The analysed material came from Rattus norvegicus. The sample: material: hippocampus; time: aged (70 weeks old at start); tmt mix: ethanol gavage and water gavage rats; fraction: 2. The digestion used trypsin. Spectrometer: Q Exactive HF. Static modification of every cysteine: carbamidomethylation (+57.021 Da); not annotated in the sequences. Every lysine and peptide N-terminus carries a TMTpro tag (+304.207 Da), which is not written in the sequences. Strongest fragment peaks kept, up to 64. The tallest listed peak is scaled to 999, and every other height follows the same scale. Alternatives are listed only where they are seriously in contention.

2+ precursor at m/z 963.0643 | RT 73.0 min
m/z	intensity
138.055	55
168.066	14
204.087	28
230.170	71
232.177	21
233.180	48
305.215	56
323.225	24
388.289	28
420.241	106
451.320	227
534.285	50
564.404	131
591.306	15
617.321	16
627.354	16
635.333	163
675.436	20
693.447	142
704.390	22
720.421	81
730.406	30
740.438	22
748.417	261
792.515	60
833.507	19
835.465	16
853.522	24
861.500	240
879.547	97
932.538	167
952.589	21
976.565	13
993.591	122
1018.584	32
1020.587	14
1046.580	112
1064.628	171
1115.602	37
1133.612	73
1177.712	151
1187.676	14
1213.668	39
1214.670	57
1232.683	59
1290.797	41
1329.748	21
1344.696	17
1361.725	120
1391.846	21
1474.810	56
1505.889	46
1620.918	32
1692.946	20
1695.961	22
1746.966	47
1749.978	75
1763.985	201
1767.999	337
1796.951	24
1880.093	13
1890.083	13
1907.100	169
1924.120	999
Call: DNTILANSVELK
ID confidence: 99%
Formula: C72[13C]14H147N17[15N]4O27
Monoisotopic mass: 1924.1126 Da
Precursor mass error: +0.7 ppm
Matched intensity: 55%
Cleavages seen: 11 of 11
Precursor neutral mass: 1924.114 Da
Explained peaks: cleaved tag 305.215 | b1 420.241 | y1 451.320 | b2 534.285 | y2 564.404 | b3-18 617.321 | b3 635.333 | y3-18 675.436 | y3 693.447 | a4 720.421 | b4-18 730.406 | b4 748.417 | y4 792.515 | a5 833.507 | b5 861.500 | y5 879.547 | b6 932.538 | y6-17 976.565 | y6 993.591 | a7 1018.584 | b7 1046.580 | y7 1064.628 | b8-18 1115.602 | b8 1133.612 | y8 1177.712 | b9-18 1214.670 | b9 1232.683 | y9 1290.797 | b10-17 1344.696 | b10 1361.725 | y10 1391.846 | b11 1474.810 | y11 1505.889